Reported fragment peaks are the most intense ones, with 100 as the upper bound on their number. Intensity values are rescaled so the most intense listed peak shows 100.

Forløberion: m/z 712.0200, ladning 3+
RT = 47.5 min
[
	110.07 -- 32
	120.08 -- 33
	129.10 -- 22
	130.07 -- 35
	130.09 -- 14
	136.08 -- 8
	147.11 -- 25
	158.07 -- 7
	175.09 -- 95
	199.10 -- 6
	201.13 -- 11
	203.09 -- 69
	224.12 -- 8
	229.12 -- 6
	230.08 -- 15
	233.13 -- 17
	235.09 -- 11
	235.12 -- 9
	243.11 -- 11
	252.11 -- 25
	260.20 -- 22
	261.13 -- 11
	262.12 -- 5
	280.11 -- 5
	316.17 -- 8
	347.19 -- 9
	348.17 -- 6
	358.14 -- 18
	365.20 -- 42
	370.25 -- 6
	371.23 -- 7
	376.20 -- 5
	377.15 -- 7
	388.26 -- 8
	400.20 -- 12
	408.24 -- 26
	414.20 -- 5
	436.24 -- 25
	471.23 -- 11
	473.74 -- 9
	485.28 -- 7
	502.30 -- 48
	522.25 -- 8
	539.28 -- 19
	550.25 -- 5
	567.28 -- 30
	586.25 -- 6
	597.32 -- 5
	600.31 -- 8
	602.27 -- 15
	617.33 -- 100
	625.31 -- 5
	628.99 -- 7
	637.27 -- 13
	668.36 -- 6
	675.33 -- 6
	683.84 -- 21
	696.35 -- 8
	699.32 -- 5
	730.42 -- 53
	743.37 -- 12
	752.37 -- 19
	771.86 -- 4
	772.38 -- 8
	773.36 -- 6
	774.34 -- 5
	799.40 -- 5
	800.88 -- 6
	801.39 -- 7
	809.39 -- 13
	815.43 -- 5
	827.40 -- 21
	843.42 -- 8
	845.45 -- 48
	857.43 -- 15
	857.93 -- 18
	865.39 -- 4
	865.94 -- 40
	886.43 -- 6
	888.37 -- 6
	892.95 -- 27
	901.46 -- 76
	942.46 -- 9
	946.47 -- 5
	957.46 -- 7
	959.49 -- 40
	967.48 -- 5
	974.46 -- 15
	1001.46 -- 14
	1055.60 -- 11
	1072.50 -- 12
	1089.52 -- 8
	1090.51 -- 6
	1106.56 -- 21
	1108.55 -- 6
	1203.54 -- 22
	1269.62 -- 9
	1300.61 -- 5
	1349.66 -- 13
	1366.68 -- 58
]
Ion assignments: 617.33 = y(5); 901.46 = y(15)(2+); 1366.68 = y(11); 730.42 = y(6); 845.45 = y(7); 502.30 = y(4); 365.20 = internal-LNH; 865.94 = y(14)(2+); 959.49 = y(8); 120.08 = imm(F); 110.07 = imm(H); 892.95 = y(15)-NH3(2+); 436.24 = internal-ALNH; 147.11 = y(1); 252.11 = internal-NH; 129.10 = y(1)-H2O; 260.20 = y(2); 1106.56 = y(9); 683.84 = y(11)(2+); 752.37 = y(12)(2+); 857.93 = y(14)-NH3(2+) M+1; 358.14 = internal-DNQ; 233.13 = internal-PY-CO; 857.43 = y(14)-NH3(2+); 230.08 = internal-ND; 130.09 = y(1)-NH3; 1349.66 = y(11)-NH3; 637.27 = internal-PYFND; 809.39 = y(13)(2+); 743.37 = y(12)-H2O(2+); 243.11 = internal-NQ; 201.13 = internal-DL-CO; 261.13 = internal-PY; 471.23 = internal-LDNQ; 235.12 = internal-HP; 942.46 = y(8)-NH3; 1269.62 = y(10); 388.26 = y(3); 600.31 = y(5)-NH3; 224.12 = internal-NH-CO; 136.08 = imm(Y); 801.39 = y(13)-NH3(2+) M+1; 377.15 = internal-FND; 371.23 = y(3)-NH3; 485.28 = y(4)-NH3; 229.12 = internal-DL; 800.88 = y(13)-NH3(2+); 370.25 = y(3)-H2O; 675.33 = y(11)-NH3(2+); 262.12 = internal-FN; 865.39 = b(15)-NH3(2+)
Peptide call: GKM(ox)ALNHPYFNDLDNQIK, probability 90%
Mods: oxidation on M3; Molecular formula: C94H144N26O29S; Monoisotopic mass: 2133.0313 Da; Matched intensity: 64%; From protein: Cyclin-dependent kinase 1 (CDK1, P06493); Neutral mass: 2133.038 Da; Order taken from the database: G1-M3

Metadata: The sample material stems from Homo sapiens. Precursor fragmentation: HCD.